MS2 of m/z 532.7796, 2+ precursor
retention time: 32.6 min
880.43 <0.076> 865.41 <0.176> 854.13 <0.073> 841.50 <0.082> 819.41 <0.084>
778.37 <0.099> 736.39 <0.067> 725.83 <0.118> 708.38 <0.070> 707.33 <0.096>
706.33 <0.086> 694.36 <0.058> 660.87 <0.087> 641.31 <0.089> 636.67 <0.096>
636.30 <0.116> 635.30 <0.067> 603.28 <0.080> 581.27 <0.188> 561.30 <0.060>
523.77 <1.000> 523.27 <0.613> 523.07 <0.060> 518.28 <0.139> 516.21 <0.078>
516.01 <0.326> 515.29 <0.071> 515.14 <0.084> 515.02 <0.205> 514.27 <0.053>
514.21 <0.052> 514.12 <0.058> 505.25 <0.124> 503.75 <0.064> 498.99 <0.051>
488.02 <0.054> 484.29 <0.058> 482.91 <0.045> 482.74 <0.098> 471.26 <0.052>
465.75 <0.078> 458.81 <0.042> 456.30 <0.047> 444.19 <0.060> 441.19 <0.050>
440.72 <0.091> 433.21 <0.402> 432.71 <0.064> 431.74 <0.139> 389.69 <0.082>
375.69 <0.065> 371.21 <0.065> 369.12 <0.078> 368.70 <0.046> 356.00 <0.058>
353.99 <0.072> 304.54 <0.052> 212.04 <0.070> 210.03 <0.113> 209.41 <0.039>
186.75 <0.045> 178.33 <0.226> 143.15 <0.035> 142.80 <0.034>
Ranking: {"IAWLGYGER": 0.90}
Chemical formula: C50H73N13O13
Bond coverage: 3 of 8
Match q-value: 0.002
From protein: Urocanate hydratase (hutU, Q931G1)
Residues: 402-410
Protein's organism: Staphylococcus aureus
Observed mass: 1063.545 Da
Fragment annotation:
| m/z | ion |
|---|---|
| 523.77 | precursor-H2O++ |
| 581.27 | y5 |
| 440.72 | y7++ |
| 880.43 | y7 |
| 371.21 | b3 |
| 484.29 | b4 |
| 694.36 | y6 |
| 456.30 | a4 |

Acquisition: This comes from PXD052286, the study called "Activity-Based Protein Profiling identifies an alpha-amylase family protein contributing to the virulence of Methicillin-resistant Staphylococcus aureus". Sample source (organism): Staphylococcus aureus. Experimental condition: strain: USA300 JE2; material: cells; medium: tryptic soy agar with 100 mM MgCl2; time: 24 h growth; extract: streptavidin enrichment of probe-labelled proteins. enzyme=trypsin. The instrument was LTQ Orbitrap, and the fragmentation method was CID.